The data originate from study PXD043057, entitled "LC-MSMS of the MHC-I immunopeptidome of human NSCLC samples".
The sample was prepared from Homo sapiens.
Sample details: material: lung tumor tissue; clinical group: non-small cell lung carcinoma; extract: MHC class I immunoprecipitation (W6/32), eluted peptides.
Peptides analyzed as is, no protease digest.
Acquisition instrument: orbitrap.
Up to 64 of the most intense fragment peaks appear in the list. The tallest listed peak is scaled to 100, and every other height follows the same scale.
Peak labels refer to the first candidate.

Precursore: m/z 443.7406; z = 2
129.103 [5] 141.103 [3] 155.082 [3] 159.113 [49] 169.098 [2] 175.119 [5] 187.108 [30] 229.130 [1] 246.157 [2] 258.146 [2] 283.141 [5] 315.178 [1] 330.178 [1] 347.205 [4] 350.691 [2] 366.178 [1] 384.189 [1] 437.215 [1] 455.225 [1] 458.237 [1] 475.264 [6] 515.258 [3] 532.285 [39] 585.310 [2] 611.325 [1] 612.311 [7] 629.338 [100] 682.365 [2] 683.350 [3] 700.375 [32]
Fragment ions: y1 175.119, y2 246.157, y3 347.205, y4 475.264, y5 532.285, y6 629.338, y7 700.375, y7++ 350.691, b2 187.108, b3 258.146, y2-NH3 229.130, y3-NH3 330.178, y4-NH3 458.237, y5-NH3 515.258, y6-H2O 611.325, y6-NH3 612.311, y7-H2O 682.365, y7-NH3 683.350, b2-H2O 169.098, a2 159.113, internal PG 155.082, internal PGQ 283.141, internal PGQT 384.189, internal PGQTA 455.225
Call: SVAPGQTAR
ID confidence: almost certain
Monoisotopic mass: 885.4668 Da
From protein: Immunoglobulin lambda variable 3-21 (IGLV3-21, P80748)
Residues: 30-38
Organism: Homo sapiens
Observed mass: 885.467 Da
Stretches of unproven order: S1-V2